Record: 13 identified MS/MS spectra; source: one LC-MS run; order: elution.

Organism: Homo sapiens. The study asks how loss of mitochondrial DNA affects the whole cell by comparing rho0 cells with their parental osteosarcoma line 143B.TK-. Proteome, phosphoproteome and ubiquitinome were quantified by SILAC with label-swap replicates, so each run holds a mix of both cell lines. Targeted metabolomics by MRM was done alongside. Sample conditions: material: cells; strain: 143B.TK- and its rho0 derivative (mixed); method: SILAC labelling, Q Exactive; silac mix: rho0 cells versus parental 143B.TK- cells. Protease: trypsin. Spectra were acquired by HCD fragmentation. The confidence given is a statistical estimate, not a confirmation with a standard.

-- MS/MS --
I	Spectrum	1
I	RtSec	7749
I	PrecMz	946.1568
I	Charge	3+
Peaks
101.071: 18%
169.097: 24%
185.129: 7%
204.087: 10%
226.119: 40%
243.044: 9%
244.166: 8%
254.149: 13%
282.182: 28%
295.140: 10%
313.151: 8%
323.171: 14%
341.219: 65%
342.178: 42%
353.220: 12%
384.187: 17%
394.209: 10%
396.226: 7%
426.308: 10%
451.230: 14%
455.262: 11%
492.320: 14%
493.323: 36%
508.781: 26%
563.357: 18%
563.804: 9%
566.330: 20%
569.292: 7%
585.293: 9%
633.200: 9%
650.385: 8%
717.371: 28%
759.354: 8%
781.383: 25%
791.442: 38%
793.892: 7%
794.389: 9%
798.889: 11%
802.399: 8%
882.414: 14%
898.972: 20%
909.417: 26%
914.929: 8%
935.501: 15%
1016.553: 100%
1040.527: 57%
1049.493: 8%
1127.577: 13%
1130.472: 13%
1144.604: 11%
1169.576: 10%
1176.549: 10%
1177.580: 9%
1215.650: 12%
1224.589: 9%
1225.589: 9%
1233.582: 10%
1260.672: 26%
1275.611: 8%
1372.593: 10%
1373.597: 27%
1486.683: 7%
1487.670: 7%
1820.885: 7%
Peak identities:
- y2, 244.166
- y3, 341.219
- y5, 566.330
- y7, 791.442
- y7^2, 396.226
- y9, 1016.553
- y9^2, 508.781
- y10, 1144.604
- y11, 1215.650
- y17^2, 898.972
- b2, 169.097
- b3, 282.182
- b5, 492.320
- b6, 563.357
- b7, 650.385
- b11, 1040.527
- y10-17, 1127.577
- int. AL, 185.129
- int. PQ, 226.119
- int. PPQ, 323.171
- int. PQAS, 384.187
- int. PPQA, 394.209
- int. QPQP, 451.230
- imm Q, 101.071
Best hit: PALPLASTSSDPPQASTAQPQPQPQPPK
Confidence: probable
Lower-ranked matches: none
Protein: Zinc finger homeobox protein 4 (ZFHX4, Q86UP3); Location: 2382-2409; Precursor neutral mass: 2835.449 Da; Order taken from the database: P1-A2, P4-L5, T8-D11, P12-T17, P20-Q21, P22-Q23, P24-Q25, P27-K28

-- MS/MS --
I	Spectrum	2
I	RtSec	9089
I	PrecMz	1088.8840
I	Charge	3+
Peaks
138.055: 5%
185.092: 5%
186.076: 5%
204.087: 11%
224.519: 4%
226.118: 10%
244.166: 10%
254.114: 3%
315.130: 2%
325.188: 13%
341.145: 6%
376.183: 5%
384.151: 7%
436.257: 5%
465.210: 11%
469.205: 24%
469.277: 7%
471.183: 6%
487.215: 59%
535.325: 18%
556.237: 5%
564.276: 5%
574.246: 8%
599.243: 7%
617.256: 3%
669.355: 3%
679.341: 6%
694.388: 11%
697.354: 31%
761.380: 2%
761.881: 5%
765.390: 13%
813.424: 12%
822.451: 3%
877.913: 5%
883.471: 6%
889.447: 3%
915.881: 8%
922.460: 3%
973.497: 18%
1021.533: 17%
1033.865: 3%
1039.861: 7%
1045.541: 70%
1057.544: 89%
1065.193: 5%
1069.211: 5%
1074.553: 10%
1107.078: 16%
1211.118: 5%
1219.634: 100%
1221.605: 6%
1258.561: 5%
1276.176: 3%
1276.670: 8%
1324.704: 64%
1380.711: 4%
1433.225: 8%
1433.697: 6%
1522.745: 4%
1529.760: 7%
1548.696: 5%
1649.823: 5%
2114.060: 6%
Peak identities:
- y2, 244.166
- y4, 469.277
- y6, 694.388
- y7, 822.451
- y15^2, 889.447
- y17^2, 973.497
- y19^2, 1057.544
- y20^2, 1107.078
- y22^2, 1219.634
- y23^2, 1276.176
- y24^2, 1324.704
- y29^3, 1045.541
- b3, 315.130
- b6, 617.256
- y22-17^2, 1211.118
- b4-18, 384.151
- b5-18, 471.183
- b6-18, 599.243
- int. PS, 185.092
- int. QP, 226.118
- int. PQV, 325.188
- int. QPLP, 436.257
- int. PSSSQ, 487.215
- int. PLPQV, 535.325
- y23^2 13C, 1276.670
Best hit: [+43.0058]-SPSSSQPLPQVPAPAQSQTQFHVQPQPQPK
Confidence: probable
Lower-ranked matches: none
Protein: Zyxin (ZYX, Q15942); Location: 202-231; Precursor neutral mass: 3263.630 Da; Order taken from the database: P2-S3, S4-Q6, P9-Q10, P12-A13, P14-A15, Q16-V23, P25-Q26, P27-Q28, P29-K30

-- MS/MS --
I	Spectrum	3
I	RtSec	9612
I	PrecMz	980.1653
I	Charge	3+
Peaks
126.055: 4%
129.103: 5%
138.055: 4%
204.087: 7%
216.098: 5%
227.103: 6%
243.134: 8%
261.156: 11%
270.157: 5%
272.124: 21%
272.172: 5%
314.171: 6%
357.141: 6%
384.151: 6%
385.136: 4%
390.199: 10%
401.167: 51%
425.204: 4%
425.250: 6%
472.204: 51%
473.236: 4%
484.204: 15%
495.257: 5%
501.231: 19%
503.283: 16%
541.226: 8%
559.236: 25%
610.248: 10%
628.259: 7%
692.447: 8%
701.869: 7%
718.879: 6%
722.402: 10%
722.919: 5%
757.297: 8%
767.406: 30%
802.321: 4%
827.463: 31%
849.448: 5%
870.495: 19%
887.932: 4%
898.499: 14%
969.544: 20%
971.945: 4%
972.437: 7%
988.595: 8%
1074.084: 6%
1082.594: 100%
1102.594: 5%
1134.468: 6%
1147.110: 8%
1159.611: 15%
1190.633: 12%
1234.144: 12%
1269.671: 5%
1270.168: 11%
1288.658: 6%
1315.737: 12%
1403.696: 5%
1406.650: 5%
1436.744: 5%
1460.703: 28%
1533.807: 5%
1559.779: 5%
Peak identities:
- y2, 272.172
- y6, 692.447
- y9, 988.595
- y12, 1315.737
- y17^2, 870.495
- y19^2, 969.544
- y21^2, 1082.594
- y22^2, 1147.110
- y23^2, 1190.633
- y24^2, 1234.144
- y25^2, 1269.671
- b2, 272.124
- b3, 401.167
- b4, 472.204
- b5, 559.236
- y21-17^2, 1074.084
- b5-18, 541.226
- b6-18, 628.259
- b7-18, 757.297
- int. EP, 227.103
- int. LE, 243.134
- int. LEA, 314.171
- int. PEPT, 425.204
- int. PGAAK, 425.250
- int. PTPGAA, 495.257
- y25^2 13C, 1270.168
Best hit: [+43.0058]-DLEASSEPEPTPGAAKPETPQAPPLLPR
Confidence: probable
Lower-ranked matches: none
Protein: Synaptojanin-2 (SYNJ2, O15056); Location: 1202-1229; Precursor neutral mass: 2937.474 Da; Order taken from the database: D1-L2, P8-E9, P10-T11, P12-K16, P17-T19, P20-A22, P23-L26, P27-R28

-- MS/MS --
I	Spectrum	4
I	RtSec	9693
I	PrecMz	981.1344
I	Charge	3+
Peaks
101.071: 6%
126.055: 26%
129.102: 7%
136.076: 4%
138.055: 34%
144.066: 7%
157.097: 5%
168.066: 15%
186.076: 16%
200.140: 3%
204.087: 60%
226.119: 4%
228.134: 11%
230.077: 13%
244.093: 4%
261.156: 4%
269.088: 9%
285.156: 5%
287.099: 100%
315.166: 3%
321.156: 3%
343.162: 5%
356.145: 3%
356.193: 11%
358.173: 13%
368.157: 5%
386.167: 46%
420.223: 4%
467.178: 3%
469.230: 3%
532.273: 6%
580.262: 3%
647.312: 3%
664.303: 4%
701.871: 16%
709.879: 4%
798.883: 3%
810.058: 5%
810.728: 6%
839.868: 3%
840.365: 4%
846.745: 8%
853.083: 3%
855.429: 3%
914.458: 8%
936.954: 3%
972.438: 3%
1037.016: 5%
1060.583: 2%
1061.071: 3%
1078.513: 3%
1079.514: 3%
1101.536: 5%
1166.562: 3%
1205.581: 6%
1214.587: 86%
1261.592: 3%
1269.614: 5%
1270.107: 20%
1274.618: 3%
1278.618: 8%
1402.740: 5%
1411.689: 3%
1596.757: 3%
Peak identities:
- y2, 261.156
- y5, 532.273
- y9, 914.458
- y13, 1274.618
- y14, 1411.689
- y16, 1596.757
- y16^2, 798.883
- y17^2, 855.429
- y18^2, 936.954
- y20^2, 1037.016
- y21^2, 1101.536
- y23^2, 1214.587
- y24^2, 1278.618
- b2, 230.077
- b3, 287.099
- b4, 386.167
- y1-18, 129.102
- y24-18^2, 1269.614
- y24-17^2, 1270.107
- b3-18, 269.088
- b4-18, 368.157
- a4, 358.173
- int. GV, 157.097
- int. VQ-28, 200.140
- int. QP, 226.119
- int. VQ, 228.134
- int. EN, 244.093
- int. GVQ, 285.156
- int. PEE, 356.145
- int. AGVQ, 356.193
- int. PEEI, 469.230
- imm Q, 101.071
- imm Y, 136.076
Best hit: [+43.0058]-DAGVQPEEISYINAHATSTPLGDAAENK
Confidence: confident
Lower-ranked matches: none
Protein: 3-oxoacyl-[acyl-carrier-protein] synthase, mitochondrial (OXSM, Q9NWU1); Location: 334-361; Precursor neutral mass: 2940.381 Da; Order taken from the database: D1-A2, P6-E7, I9-S10, N13-A14, A16-T19, P20-D23, A24-E26, N27-K28

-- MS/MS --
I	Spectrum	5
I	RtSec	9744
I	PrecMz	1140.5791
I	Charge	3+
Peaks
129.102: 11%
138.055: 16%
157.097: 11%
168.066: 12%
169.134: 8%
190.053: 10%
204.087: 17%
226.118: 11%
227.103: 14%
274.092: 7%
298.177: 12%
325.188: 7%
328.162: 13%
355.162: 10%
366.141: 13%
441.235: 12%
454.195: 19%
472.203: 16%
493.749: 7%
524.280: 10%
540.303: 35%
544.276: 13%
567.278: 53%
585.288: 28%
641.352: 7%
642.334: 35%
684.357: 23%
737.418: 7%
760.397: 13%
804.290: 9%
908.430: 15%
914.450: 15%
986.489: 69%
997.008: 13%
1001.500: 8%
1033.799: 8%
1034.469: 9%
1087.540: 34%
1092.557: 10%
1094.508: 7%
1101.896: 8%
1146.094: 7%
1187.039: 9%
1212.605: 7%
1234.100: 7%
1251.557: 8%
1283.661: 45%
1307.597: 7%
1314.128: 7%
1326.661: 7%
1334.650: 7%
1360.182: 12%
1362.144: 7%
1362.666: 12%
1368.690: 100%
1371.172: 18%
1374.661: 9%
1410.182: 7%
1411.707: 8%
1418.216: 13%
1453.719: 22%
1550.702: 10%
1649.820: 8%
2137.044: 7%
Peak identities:
- y7, 760.397
- y9, 986.489
- y9^2, 493.749
- y10, 1087.540
- y10^2, 544.276
- y12, 1283.661
- y12^2, 642.334
- y13, 1411.707
- y17^2, 908.430
- y26^2, 1368.690
- y27^2, 1418.216
- y31^3, 1092.557
- b4, 472.203
- b5, 585.288
- b6, 684.357
- y26-17^2, 1360.182
- b4-18, 454.195
- b5-18, 567.278
- int. QP, 226.118
- int. PE, 227.103
- int. VPT, 298.177
- int. QPV, 325.188
- int. PETL, 441.235
- int. PETLV, 540.303
Best hit: [+43.0058]-TPETLVPTAPKLEPSTSTDQPVTPEPTSQATR
Confidence: probable
Lower-ranked matches: none
Protein: Mediator of DNA damage checkpoint protein 1 (MDC1, Q14676); Location: 1403-1434; Precursor neutral mass: 3418.715 Da; Order taken from the database: P2-T4, P7-S15, T16-D19, P21-V22, P24-E25, P26-R32

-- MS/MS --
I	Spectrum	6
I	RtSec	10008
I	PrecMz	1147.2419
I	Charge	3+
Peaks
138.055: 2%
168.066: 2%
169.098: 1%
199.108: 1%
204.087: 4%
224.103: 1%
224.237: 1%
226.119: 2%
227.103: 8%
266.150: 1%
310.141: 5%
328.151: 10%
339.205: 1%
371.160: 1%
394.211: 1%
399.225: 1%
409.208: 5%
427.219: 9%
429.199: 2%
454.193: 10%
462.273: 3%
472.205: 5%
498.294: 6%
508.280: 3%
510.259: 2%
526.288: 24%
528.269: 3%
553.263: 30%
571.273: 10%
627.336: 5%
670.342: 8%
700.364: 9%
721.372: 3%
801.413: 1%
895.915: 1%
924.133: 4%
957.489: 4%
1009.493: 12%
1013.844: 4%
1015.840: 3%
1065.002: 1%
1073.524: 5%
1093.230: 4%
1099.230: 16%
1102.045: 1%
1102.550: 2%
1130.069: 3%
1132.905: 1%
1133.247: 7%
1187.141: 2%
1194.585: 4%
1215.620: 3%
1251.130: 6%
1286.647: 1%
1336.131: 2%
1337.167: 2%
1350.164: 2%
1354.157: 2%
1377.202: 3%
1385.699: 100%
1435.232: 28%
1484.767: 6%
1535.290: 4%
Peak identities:
- y19^2, 1009.493
- y20^2, 1073.524
- y21^2, 1130.069
- y22^2, 1194.585
- y23^2, 1251.130
- y24^2, 1286.647
- y25^2, 1337.167
- y26^2, 1385.699
- y27^2, 1435.232
- y28^2, 1484.767
- y29^2, 1535.290
- y31^3, 1099.230
- b3, 371.160
- b4, 472.205
- b5, 571.273
- b6, 670.342
- y20-17^2, 1065.002
- b2-18, 224.103
- b4-18, 454.193
- b5-18, 553.263
- int. PT, 199.108
- int. QP, 226.119
- int. PE, 227.103
- int. PET-18, 310.141
- int. PET, 328.151
- int. LQP, 339.205
- int. PETV, 427.219
- int. PETVV, 526.288
Best hit: [+43.0058]-TPETVVPTALELQPSTSTDRPVTSEPTSQATR
Confidence: probable
Lower-ranked matches: none
Protein: Mediator of DNA damage checkpoint protein 1 (MDC1, Q14676); Location: 1198-1229; Precursor neutral mass: 3438.704 Da; Order taken from the database: P2-E3, P14-R32

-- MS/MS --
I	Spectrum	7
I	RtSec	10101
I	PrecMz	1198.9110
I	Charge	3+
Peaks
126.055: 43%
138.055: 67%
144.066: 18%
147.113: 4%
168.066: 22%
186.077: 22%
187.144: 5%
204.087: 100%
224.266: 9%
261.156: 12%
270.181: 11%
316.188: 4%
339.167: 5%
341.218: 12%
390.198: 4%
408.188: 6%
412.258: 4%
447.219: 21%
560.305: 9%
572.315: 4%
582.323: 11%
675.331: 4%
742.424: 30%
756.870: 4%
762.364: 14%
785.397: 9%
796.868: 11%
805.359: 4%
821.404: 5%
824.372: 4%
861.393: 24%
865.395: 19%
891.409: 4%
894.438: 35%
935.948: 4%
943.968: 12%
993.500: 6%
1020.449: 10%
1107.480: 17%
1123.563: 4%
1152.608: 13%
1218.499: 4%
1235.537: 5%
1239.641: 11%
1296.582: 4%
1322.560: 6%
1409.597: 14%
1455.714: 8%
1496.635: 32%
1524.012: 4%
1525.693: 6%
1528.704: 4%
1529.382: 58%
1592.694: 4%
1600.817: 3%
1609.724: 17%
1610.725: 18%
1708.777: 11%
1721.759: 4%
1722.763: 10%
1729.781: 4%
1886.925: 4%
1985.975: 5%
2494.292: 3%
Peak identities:
- y1, 147.113
- y3, 261.156
- y4, 390.198
- y5, 447.219
- y6, 560.305
- y7, 675.331
- y8, 762.364
- y9, 891.409
- y10, 1020.449
- y11, 1107.480
- y12, 1235.537
- y13, 1322.560
- y14, 1409.597
- y15, 1496.635
- y16, 1609.724
- y16^2, 805.359
- y17, 1708.777
- b2, 270.181
- b3, 341.218
- b4, 412.258
- b7, 742.424
- b11, 1152.608
- b12, 1239.641
- b14, 1455.714
- b15^2, 756.870
- b17^2, 894.438
- b18, 1886.925
- b18^2, 943.968
- b19, 1985.975
- b19^2, 993.500
- y12-17, 1218.499
- y16-17, 1592.694
- y16 13C, 1610.725
Best hit: [+43.0058]-LIAASSRPNQASSEGQFVVLSSSQSEESDLGEGGK
Confidence: confident
Lower-ranked matches: none
Protein: DCC-interacting protein 13-alpha (APPL1, Q9UKG1); Location: 669-703; Precursor neutral mass: 3593.711 Da; Order taken from the database: L1-I2, S5-R7, P8-A11, S13-E14, Q16-F17

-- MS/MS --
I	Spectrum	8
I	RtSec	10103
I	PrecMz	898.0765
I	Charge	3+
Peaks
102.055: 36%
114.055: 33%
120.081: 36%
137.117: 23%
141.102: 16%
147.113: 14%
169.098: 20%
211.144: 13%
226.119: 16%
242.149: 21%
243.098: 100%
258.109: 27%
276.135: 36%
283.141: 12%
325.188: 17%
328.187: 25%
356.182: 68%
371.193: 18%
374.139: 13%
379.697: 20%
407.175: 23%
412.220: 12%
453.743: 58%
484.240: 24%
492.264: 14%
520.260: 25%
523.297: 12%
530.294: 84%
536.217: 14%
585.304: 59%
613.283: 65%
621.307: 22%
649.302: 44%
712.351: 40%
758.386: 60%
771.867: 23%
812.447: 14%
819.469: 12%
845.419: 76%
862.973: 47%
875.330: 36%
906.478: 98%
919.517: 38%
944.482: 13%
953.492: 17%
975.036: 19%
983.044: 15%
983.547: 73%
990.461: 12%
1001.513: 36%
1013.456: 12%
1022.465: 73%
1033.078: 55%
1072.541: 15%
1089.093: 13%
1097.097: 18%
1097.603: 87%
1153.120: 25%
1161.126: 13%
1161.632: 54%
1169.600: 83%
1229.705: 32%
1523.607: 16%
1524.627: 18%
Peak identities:
- y1, 147.113
- y5, 530.294
- y7, 758.386
- y7^2, 379.697
- y8, 845.419
- y9, 944.482
- y10, 1001.513
- y11, 1072.541
- y12, 1169.600
- y12^2, 585.304
- y15^2, 771.867
- y20^2, 1022.465
- b3, 276.135
- b4, 407.175
- b5, 520.260
- b6, 649.302
- y20-64^2, 990.461
- y20-18^2, 1013.456
- a5, 492.264
- a6, 621.307
- int. PAG, 226.119
- int. PAGV, 325.188
- int. PM[+15.9949]E, 374.139
- int. PAGVS, 412.220
- imm E, 102.055
- imm F, 120.081
Best hit: GAFMLEPEGMSPM[+15.9949]EPAGVSPMPGTQK
Confidence: probable
Lower-ranked matches: GAFMLEPEGM[+15.9949]SPMEPAGVSPMPGTQK (unlikely)
Protein: Condensin-2 complex subunit H2 (NCAPH2, Q6IBW4); Location: 190-215; Precursor neutral mass: 2691.208 Da; Order taken from the database: G1-F3, P7-S11, P12-E14, P20-M21, P22-Q25

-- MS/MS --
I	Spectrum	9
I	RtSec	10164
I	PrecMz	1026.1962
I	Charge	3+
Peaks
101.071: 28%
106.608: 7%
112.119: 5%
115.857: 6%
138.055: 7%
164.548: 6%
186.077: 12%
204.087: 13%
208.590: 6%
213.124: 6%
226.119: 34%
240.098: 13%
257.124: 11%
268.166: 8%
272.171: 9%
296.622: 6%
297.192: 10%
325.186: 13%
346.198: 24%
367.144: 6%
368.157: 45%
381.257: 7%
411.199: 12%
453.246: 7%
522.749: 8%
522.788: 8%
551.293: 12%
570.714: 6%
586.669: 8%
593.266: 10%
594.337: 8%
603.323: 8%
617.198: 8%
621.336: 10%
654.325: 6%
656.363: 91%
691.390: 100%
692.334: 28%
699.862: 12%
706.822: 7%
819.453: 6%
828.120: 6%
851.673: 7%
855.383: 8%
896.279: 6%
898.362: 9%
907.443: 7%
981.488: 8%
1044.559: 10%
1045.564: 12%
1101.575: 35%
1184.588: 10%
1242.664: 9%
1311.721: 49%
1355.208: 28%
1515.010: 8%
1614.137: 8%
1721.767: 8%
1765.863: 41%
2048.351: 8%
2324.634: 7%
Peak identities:
- y2, 272.171
- y5, 594.337
- y6, 691.390
- y6^2, 346.198
- y7, 819.453
- y9, 1044.559
- y9^2, 522.788
- y10, 1101.575
- y10^2, 551.293
- y12, 1311.721
- y12^2, 656.363
- y21^2, 1242.664
- y23^2, 1355.208
- b2, 240.098
- b3, 368.157
- b5, 593.266
- b6, 692.334
- b14, 1765.863
- b20-18^2, 1184.588
- int. QP, 226.119
- int. QQ, 257.124
- int. PIG, 268.166
- int. PQV, 325.186
- int. GPQQ, 411.199
- int. QPQV, 453.246
- int. PIGPQQ, 621.336
- imm Q, 101.071
- y9 13C, 1045.564
Best hit: [-17.0265]-QQQPQVQYYQHLLQPIGPQQPPPQPR
Confidence: probable
Lower-ranked matches: none
Protein: Granule associated Rac and RHOG effector protein 1 (GARRE1, O15063); Location: 726-751; Precursor neutral mass: 3075.567 Da; Order taken from the database: Q1-Q2, P4-Q5, Q7-Q14, P15-I16, P18-Q19, P22-Q24, P25-R26

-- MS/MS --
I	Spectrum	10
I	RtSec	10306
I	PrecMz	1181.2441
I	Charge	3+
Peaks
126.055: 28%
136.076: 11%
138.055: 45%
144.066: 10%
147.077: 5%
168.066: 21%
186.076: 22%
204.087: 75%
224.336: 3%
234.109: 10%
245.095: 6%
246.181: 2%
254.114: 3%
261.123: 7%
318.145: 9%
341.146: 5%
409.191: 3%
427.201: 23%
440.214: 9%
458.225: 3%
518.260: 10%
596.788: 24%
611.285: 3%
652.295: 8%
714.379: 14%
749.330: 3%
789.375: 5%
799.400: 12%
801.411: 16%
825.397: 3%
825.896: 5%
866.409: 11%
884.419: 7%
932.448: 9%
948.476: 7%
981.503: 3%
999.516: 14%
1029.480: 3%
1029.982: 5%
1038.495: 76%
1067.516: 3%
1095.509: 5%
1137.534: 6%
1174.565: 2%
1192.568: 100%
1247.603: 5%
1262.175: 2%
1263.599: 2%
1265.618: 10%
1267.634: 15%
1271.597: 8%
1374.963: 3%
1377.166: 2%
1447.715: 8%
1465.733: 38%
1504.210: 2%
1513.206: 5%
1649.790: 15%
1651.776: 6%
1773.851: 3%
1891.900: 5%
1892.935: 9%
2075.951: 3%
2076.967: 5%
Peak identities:
- y2, 246.181
- y6, 714.379
- y7, 801.411
- y8, 932.448
- y9, 1095.509
- y10, 1192.568
- y10^2, 596.788
- y15, 1649.790
- y15^2, 825.397
- y19^2, 1038.495
- y21^2, 1137.534
- y24^2, 1271.597
- b5, 518.260
- b8, 789.375
- b10, 999.516
- b13, 1267.634
- b15, 1465.733
- y10-18, 1174.565
- y19-18^2, 1029.480
- y19-17^2, 1029.982
- b10-18, 981.503
- b15-18, 1447.715
- b18-17, 1773.851
- int. YP, 261.123
- int. PGY, 318.145
- int. TPPM, 427.201
- int. PSSSV, 458.225
- int. PPMTPS, 611.285
- imm Y, 136.076
- y15^2 13C, 825.896
Best hit: SIPGYPSSPLPGNPTPPMTPSSSVPYMSPNQEVK isolated at M+1
Confidence: probable
Lower-ranked matches: none
Protein: Zinc finger MIZ domain-containing protein 2 (ZMIZ2, Q8NF64); Location: 361-394; Precursor neutral mass: 3540.710 Da (M+1 peak); Order taken from the database: S1-Y5, P6-S8, P9-L10, P11-N13, P14-T15, P16-T19, P20-V24, P29-E32, V33-K34

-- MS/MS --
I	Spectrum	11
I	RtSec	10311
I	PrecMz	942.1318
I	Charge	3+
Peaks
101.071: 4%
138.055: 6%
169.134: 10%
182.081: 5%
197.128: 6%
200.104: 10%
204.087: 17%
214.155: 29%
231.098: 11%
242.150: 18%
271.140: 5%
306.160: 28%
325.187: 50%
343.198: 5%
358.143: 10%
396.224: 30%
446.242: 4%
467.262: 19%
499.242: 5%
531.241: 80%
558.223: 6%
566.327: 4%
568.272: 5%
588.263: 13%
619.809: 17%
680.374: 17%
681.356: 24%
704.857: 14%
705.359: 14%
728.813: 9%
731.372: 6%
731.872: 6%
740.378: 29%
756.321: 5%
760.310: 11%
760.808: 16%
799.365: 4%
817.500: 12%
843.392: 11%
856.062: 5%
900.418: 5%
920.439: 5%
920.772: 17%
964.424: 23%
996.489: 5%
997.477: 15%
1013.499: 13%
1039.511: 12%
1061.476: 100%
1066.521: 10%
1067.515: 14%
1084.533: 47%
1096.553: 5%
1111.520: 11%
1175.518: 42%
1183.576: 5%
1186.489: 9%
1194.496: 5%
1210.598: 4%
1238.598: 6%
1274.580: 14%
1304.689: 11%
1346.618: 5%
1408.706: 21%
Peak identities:
- y2, 306.160
- y8, 964.424
- y9, 1061.476
- y9^2, 531.241
- y10, 1175.518
- y10^2, 588.263
- y11, 1274.580
- b2, 242.150
- b7, 799.365
- b8, 900.418
- b9, 1013.499
- b10, 1084.533
- b13, 1408.706
- y9-64, 997.477
- y9-64^2, 499.242
- y10-64, 1111.520
- b10-18, 1066.521
- b10-17, 1067.515
- a1, 101.071
- a2, 214.155
- int. PV-28, 169.134
- int. PV, 197.128
- int. QA, 200.104
- int. ET, 231.098
- int. QAA, 271.140
- int. PVQ, 325.187
- int. PME, 358.143
- int. APVQ, 396.224
- int. PVQAA, 467.262
- int. PMEAE, 558.223
- int. PVQAAV, 566.327
Best hit: QLPMEAETLAPVQAAVNPPTM[+15.9949]TPDMR
Confidence: probable
Lower-ranked matches: none
Protein: WW domain-containing transcription regulator protein 1 (WWTR1, Q9GZV5); Location: 264-289; Precursor neutral mass: 2823.374 Da; Order taken from the database: Q1-L2, P3-E7, P11-Q13, P19-D24, M25-R26

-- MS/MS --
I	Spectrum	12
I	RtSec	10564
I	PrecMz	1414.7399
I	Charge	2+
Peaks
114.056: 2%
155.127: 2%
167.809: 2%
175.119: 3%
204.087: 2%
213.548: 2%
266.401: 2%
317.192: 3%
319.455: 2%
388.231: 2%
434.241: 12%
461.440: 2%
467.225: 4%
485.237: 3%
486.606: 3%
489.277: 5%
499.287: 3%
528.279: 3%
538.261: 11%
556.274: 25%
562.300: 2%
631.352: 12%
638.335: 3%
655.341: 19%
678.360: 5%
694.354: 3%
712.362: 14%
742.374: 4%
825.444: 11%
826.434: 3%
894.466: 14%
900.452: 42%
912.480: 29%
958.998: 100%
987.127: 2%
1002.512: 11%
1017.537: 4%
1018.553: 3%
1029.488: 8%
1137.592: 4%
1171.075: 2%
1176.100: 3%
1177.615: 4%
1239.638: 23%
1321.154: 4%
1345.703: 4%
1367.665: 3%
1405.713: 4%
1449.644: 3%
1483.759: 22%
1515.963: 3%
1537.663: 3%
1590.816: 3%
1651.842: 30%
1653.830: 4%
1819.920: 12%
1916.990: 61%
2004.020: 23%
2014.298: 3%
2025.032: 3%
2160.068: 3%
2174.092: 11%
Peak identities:
- y1, 175.119
- y3, 317.192
- y4, 388.231
- y5, 489.277
- y7, 631.352
- y10, 900.452
- y11, 1029.488
- y13, 1239.638
- y15, 1483.759
- y15^2, 742.374
- y17, 1651.842
- y17^2, 826.434
- y19, 1819.920
- y20, 1916.990
- y20^2, 958.998
- y21, 2004.020
- y21^2, 1002.512
- y23, 2174.092
- b6, 485.237
- b7, 556.274
- b8, 655.341
- b9, 712.362
- b10, 825.444
- b11, 912.480
- b14, 1177.615
- b16, 1345.703
- b6-18, 467.225
- b7-18, 538.261
- b9-18, 694.354
- b11-18, 894.466
- a7, 528.279
- precursor-18^2, 1405.713
- int. PPAPA, 434.241
Best hit: EVAGGAAVGLSPPAPAPFPLEPGDAATAAAR
Confidence: confident
Lower-ranked matches: none
Protein: Homeobox protein SIX4 (SIX4, Q9UIU6); Location: 34-64; Precursor neutral mass: 2827.465 Da; Order taken from the database: E1-A6, P13-A14, P15-A16, P17-F18, P19-L20, P22-D24

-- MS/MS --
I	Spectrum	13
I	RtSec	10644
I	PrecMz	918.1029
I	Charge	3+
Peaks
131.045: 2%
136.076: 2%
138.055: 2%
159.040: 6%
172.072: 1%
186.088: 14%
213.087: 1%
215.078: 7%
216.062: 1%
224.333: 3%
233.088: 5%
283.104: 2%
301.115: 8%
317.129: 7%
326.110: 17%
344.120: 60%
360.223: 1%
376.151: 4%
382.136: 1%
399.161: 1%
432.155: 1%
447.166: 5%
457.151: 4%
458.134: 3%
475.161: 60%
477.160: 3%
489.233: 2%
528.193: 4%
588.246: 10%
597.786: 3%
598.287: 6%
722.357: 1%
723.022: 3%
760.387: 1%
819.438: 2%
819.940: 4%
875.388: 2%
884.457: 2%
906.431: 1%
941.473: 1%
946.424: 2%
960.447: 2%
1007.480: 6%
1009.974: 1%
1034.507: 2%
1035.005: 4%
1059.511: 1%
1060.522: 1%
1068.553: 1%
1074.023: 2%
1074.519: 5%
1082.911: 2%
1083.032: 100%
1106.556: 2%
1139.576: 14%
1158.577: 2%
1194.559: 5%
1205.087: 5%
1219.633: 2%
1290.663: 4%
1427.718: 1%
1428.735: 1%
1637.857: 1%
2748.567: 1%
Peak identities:
- y3, 360.223
- y8, 906.431
- y9, 1007.480
- y10, 1106.556
- y11, 1219.633
- y12, 1290.663
- y13, 1427.718
- y15, 1637.857
- y15^2, 819.438
- y17^2, 941.473
- y19^2, 1034.507
- y20^2, 1083.032
- y21^2, 1139.576
- y22^2, 1205.087
- b1, 159.040
- b2, 216.062
- b3, 344.120
- b4, 475.161
- b5, 588.246
- y20-18^2, 1074.023
- y20-17^2, 1074.519
- b3-18, 326.110
- b4-18, 457.151
- b4-17, 458.134
- a1, 131.045
- a4, 447.166
- int. GQ, 186.088
- int. GQM, 317.129
- int. PGEDE, 528.193
- y19^2 13C, 1035.005
Best hit: [+43.0058]-DGQMLPGEDEPLHALVTANTMENVK
Confidence: confident
Lower-ranked matches: none
Protein: Splicing factor 1 (SF1, Q15637); Location: 192-216; Precursor neutral mass: 2751.287 Da; Order taken from the database: G7-E8, D9-E10, P11-L12, A18-E22, N23-K25